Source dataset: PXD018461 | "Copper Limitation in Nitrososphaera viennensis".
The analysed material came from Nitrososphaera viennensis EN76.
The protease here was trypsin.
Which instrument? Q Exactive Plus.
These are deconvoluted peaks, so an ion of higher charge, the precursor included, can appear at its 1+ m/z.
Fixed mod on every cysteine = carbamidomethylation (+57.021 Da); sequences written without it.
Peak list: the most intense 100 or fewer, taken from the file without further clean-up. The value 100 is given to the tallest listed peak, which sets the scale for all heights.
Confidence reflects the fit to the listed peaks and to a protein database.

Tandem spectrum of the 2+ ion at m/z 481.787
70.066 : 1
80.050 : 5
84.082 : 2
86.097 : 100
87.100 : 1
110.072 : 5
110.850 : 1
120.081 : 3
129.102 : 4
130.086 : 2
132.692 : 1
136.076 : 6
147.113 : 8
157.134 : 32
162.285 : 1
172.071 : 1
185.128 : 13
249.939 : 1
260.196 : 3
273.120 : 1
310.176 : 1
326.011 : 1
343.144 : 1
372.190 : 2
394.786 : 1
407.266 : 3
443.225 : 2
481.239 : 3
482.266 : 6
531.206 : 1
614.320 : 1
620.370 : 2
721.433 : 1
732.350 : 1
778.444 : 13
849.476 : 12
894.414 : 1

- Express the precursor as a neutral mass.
  Neutral mass = 2 × (m/z − 1.00728) = 961.559 Da.

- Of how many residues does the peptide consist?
  The peptide is 9 residues long.

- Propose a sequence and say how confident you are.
  LAGTNVFLK, 99%

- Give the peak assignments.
  147.11 [y1] | 260.20 [y2] | 407.27 [y3] | 620.37 [y5] | 721.43 [y6] | 778.44 [y7] | 849.48 [y8] | 185.13 [b2] | 129.10 [y1-H2O] | 130.09 [y1-NH3] | 157.13 [a2] | 273.12 [internal GTN] | 372.19 [internal GTNV] | 84.08 [Imm-K-NH3] | 86.10 [Imm-L/I] | 120.08 [Imm-F] | 87.10 [Imm-L/I iso1]

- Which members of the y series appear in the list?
  y1, y2, y3, y5, y6, y7 and y8.

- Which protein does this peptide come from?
  threonine ammonia-lyase (ilvA, A0A060HEX9), residues 46 to 54.

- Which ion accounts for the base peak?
  The signal at m/z 86.097 is annotated Imm-L/I: the immonium ion of leucine or isoleucine.

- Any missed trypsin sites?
  The peptide contains none.